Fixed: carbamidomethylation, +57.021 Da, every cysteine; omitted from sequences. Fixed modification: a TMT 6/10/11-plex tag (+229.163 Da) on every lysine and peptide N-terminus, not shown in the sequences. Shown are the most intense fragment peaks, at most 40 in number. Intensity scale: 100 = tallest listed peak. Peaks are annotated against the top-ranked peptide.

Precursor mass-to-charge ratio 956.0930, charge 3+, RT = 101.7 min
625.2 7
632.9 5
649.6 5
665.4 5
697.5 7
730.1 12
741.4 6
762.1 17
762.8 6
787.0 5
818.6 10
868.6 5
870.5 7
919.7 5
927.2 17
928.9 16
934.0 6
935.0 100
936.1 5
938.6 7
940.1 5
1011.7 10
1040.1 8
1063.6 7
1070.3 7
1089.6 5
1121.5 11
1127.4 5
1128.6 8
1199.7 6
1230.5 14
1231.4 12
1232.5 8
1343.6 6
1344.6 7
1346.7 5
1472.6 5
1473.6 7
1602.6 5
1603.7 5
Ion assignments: 625.2 y5 | 1231.4 y10 | 1344.6 y11 | 1473.6 y12 | 1602.6 y13 | 870.5 y14^2 | 1063.6 y18^2 | 741.4 b4 | 1127.4 b8 | 632.9 b9^2 | 697.5 b10^2 | 762.1 b11^2 | 818.6 b12^2 | 1121.5 b17^2 | 1199.7 b19^2 | 1346.7 b21^2 | 940.1 b14-18^2 | 1232.5 y10+i | 1603.7 y13+i
Candidate: FGFCPM[Oxidation]AAHEEICTTN[Deamidated]EGVMYR (speculative); FGFCPM[Oxidation]AAHEEICTTNEGVMYR isolated at M+1 (speculative); FGFCP[Oxidation]MAAHEEICTTN[Deamidated]EGVMYR (speculative)

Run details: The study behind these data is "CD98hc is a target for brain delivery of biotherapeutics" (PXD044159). Organism(s): Homo sapiens. The digestion used trypsin. Recorded with CID fragmentation (instrument: Orbitrap Fusion). The fragment scans are low resolution (about ±0.5 m/z).